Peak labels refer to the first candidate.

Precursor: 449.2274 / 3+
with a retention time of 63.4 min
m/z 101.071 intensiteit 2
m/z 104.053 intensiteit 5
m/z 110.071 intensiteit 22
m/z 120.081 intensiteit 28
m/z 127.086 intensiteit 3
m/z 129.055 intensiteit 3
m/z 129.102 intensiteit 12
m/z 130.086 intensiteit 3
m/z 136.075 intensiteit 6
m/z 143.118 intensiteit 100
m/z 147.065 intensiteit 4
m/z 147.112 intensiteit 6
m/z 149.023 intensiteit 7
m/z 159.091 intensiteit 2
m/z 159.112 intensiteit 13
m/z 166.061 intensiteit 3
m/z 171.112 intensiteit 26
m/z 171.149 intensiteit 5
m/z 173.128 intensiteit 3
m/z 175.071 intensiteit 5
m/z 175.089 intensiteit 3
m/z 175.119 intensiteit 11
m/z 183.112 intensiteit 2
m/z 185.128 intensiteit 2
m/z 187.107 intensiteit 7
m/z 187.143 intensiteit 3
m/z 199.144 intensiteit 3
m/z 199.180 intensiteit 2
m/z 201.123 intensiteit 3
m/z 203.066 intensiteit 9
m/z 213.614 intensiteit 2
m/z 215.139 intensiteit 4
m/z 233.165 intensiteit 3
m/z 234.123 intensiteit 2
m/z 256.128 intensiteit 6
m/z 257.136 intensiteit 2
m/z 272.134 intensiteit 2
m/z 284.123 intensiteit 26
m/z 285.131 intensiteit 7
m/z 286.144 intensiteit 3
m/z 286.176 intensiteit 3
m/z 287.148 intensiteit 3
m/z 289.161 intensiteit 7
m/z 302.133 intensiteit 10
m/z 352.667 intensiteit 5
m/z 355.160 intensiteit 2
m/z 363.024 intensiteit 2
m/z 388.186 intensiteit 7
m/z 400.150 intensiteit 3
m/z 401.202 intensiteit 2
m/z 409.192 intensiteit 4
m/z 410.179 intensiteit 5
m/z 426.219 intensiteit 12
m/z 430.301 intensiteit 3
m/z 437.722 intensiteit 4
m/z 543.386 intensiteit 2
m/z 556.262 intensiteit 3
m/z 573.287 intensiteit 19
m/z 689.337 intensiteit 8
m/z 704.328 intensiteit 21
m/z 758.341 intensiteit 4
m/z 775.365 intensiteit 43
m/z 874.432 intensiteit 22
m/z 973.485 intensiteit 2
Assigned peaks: y1 (175.12); y2 (289.16); y3 (426.22); y3^2 (213.61); y4 (573.29); y4^2 (287.15); y5 (704.33); y5^2 (352.67); y6 (775.37); y6^2 (388.19); y7 (874.43); y7^2 (437.72); b2 (171.11); y2-17 (272.13); y3-17 (409.19); y4-17 (556.26); y6-17 (758.34); b4-18 (355.16); a2 (143.12); SV-28 internal (159.11); VV-28 internal (171.15); DS-28 internal (175.07); SV internal (187.11); VV internal (199.14); DS internal (203.07); DSV-18 internal (284.12); SVV internal (286.18); DSV internal (302.13); DSVV internal (401.20); imm M (104.05); imm H (110.07); imm F (120.08)
Possible sequences: {"GLDSVVAMFHNR": 0.99}
Modifications: none
Molecular formula: C58H92N18O17S
Monoisotopic mass: 1344.6609 Da
Precursor error: -0.4 ppm
Explained intensity: 78%
Measured neutral mass: 1344.660 Da
Residues the ladder does not order: G1-L2, D3-V5

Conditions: The analysed material came from Drosophila melanogaster. The proteins underwent trypsin digestion. MS instrument: Q Exactive | fragmentation: HCD.